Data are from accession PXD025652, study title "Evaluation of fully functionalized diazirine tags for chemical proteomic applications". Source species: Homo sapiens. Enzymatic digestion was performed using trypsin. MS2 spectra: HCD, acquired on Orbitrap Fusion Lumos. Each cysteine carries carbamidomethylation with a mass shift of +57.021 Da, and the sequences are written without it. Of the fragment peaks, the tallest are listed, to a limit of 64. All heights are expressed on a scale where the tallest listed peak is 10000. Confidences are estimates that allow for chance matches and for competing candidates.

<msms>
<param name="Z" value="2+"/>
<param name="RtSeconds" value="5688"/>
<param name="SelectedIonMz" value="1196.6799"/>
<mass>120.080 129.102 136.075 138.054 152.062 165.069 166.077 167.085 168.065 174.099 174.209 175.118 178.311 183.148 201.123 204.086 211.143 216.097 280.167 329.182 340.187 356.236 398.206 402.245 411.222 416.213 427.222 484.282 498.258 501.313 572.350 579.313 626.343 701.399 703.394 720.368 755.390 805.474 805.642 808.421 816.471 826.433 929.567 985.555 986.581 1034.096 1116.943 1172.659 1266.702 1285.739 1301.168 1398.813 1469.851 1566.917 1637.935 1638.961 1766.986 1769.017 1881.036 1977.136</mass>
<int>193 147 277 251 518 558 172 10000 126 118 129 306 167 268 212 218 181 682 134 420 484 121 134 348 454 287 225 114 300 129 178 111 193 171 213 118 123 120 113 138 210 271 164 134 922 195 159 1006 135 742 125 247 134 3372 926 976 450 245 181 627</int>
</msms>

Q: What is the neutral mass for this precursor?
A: 2391.345 Da, calculated as (m/z − 1.00728) × 2.

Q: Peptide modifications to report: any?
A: None.

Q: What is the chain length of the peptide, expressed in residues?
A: Residue count: 23.

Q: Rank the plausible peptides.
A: SQLSPLEAPALLWGLLMAVGAVR - 90%

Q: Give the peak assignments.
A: y1 at 175.118, internal PL-CO at 183.148, internal LS at 201.123, internal PL at 211.143, b2 at 216.097, b3 at 329.182, internal PLE at 340.187, b4-H2O at 398.206, y4 at 402.245, internal PLEA at 411.222, b4 at 416.213, y5-NH3 at 484.282, y5 at 501.313, y6 at 572.350, internal PLEAPA at 579.313, b6 at 626.343, y7 at 703.394, b7 at 755.390, b8-H2O at 808.421, y8 at 816.471, b8 at 826.433, y9 at 929.567, y10 at 986.581, y11 at 1172.659, y12 at 1285.739, y13 at 1398.813, y14 at 1469.851, y15 at 1566.917, y16 at 1637.935, y17 at 1766.986, y19 at 1977.136